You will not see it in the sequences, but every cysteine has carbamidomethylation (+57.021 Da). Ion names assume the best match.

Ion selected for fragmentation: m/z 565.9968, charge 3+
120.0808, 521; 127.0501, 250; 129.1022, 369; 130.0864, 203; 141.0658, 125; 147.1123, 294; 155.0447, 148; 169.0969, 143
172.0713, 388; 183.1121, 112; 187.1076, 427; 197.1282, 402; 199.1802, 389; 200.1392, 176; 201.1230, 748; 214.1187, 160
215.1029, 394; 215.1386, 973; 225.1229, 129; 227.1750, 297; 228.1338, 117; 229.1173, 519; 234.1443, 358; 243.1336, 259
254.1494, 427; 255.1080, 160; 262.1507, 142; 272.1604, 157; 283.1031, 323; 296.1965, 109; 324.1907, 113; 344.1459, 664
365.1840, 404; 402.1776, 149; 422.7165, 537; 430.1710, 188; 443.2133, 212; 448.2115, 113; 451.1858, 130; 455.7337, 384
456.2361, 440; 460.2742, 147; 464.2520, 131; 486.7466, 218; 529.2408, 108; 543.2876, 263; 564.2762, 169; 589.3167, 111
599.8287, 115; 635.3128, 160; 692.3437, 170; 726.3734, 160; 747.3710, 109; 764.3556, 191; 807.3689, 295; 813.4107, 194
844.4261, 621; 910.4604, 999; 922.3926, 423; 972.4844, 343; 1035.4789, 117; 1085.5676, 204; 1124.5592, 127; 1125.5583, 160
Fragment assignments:
262.1507 y2 +SR
448.2115 y4 +GE
747.3710 y7 +GNK
844.4261 y8 +P
422.7165 y8^2+
972.4844 y10 +GA
486.7466 y10^2+
1085.5676 y11 +L
543.2876 y11^2+
599.8287 y12^2+ +I
272.1604 b3 +GTL
365.1840 y7-H2O^2+
141.0658 b2-H2O
254.1494 b3-H2O
Call: GTLILILGAPGNKGESR - 0.99
Formula: C74H130N22O23
Precursor error: +0.4 ppm
Explained intensity: 21%
Cleavages seen: 8 of 16
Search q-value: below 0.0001
From protein: UDP-N-acetylmuramoyl-L-alanyl-D-glutamate--L-lysine ligase (murE, Q8DST2)
Residues: 369-385
Protein's organism: Streptococcus mutans
Precursor neutral mass: 1694.969 Da
Another precursor seems to contribute: ELVDIDVPSHELAEK (3+), giving y1 147.1123, b2 243.1336, y4 460.2742, y5 589.3167, y6 726.3734, y7 813.4107, y8 910.4604, y10 1124.5592

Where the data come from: The sample comes from Streptococcus mutans serotype C. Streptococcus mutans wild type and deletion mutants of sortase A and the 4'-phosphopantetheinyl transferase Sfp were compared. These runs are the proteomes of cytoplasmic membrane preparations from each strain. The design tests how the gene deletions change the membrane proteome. Recorded for this sample: material: cytoplasmic membrane; medium: Terleckyj defined medium; genotype: wild type. Enzyme used for proteolysis: trypsin. Data acquired on Q Exactive HF.